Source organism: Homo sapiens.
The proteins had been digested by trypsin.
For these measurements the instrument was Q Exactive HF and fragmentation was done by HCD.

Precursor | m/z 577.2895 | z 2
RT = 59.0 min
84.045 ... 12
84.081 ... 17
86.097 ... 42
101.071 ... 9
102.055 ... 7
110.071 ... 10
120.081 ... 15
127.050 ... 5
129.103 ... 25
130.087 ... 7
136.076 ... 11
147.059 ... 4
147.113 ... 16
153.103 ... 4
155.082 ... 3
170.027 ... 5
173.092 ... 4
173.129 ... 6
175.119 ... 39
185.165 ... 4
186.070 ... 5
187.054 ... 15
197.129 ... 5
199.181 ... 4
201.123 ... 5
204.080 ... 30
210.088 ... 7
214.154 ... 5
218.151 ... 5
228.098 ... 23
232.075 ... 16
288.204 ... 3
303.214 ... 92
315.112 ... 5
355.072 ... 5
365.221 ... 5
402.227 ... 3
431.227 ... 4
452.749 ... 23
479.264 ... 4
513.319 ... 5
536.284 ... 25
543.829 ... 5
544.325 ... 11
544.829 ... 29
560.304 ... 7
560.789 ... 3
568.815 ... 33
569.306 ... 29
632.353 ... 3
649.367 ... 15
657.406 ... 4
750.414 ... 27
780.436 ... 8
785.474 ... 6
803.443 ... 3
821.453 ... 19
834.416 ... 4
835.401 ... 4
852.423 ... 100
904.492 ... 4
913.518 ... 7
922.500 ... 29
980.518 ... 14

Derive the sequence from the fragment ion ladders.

The precursor at m/z 577.2895, charge 2+, has a neutral mass of 1152.564 Da.

Beginning at water plus a proton (19.018), read the y ions from the C-terminus:
y1 147.113: +128.095 = K
y2 218.151: +71.038 = A
y3 365.221: +147.070 = F
y4 479.264: +114.043 = N
y5 536.284: +57.020 = G
y6 649.367: +113.083 = L/I
y7 750.414: +101.047 = T
y8 821.453: +71.039 = A
y9 922.500: +101.047 = T
Final y -> MH+: 231.07 = maybe C(+71.04) + G; order not shown

These steps get as far as [gap 231.07]TATLGNFAK, leaving the gaps open. L = Leu or Ile.

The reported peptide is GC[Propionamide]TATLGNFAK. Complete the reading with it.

231.07 Da is GC[Propionamide], whose residues add up to 231.068.
Whole peptide: calculated 1152.560 Da, measured 1152.564.

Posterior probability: 0.99
Peak identities: y1 at 147.113 | y2 at 218.151 | y3 at 365.221 | y4 at 479.264 | y5 at 536.284 | y6 at 649.367 | y7 at 750.414 | y8 at 821.453 | y9 at 922.500 | b2 at 232.075 | y1-H2O at 129.103 | y1-NH3 at 130.087 | y2-NH3 at 201.123 | y8-H2O at 803.443 | y8-H2O(2+) at 402.227 | y9-H2O at 904.492 | y9-H2O(2+) at 452.749 | b3-H2O at 315.112 | a2 at 204.080 | Imm-K-NH3 at 84.081 | Imm-L/I at 86.097 | Imm-F at 120.081